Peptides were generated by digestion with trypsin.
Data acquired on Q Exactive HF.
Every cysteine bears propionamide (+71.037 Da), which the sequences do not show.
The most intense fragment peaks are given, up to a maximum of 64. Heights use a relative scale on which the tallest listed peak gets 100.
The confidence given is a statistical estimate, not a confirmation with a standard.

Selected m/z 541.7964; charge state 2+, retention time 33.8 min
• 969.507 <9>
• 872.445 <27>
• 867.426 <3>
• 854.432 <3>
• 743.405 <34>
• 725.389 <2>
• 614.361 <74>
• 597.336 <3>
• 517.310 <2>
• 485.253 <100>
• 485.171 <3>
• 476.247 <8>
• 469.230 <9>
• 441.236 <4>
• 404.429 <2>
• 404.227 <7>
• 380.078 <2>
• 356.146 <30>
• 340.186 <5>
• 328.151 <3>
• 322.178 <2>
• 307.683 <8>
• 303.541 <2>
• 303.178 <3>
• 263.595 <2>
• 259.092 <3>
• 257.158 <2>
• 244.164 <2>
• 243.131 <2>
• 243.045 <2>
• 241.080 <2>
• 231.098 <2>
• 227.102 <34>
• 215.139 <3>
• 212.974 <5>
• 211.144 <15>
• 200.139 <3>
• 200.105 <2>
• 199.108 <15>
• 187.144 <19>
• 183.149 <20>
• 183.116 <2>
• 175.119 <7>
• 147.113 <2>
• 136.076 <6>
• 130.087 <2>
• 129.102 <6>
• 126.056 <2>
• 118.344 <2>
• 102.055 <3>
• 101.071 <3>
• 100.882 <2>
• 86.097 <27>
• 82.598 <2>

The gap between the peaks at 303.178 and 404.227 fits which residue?
For a gap of 101.049, the match is threonine (T), with residue mass 101.048.

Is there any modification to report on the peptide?
The answer is no.

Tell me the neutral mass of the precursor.
Mass (neutral) 1081.578 Da, computed as (m/z − 1.00728) × 2.

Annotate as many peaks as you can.
  175.12 y(1) +R
  303.18 y(2) +Q
  404.23 y(3) +T
  517.31 y(4) +I
  614.36 y(5) +P
  307.68 y(5) 2+
  743.41 y(6) +E
  872.45 y(7) +E
  969.51 y(8) +P
  485.25 y(8) 2+
  211.14 b(2) +LP
  340.19 b(3) +E
  469.23 b(4) +E
  597.34 y(5)-NH3
  725.39 y(6)-H2O
  854.43 y(7)-H2O
  476.25 y(8)-H2O 2+
  322.18 b(3)-H2O
  183.15 a(2)
  441.24 a(4)
  187.14 int. IT-CO
  199.11 int. PE-CO
  215.14 int. IT
  227.10 int. PE
  231.10 int. EE-CO
  241.08 int. EE-H2O
  259.09 int. EE
  356.15 int. PEE
  86.10 imm. L/I
  101.07 imm. Q
  102.06 imm. E

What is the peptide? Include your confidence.
LPEEPITQR (99%)

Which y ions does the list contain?
y1, y2, y3, y4, y5, y6, y7 and y8.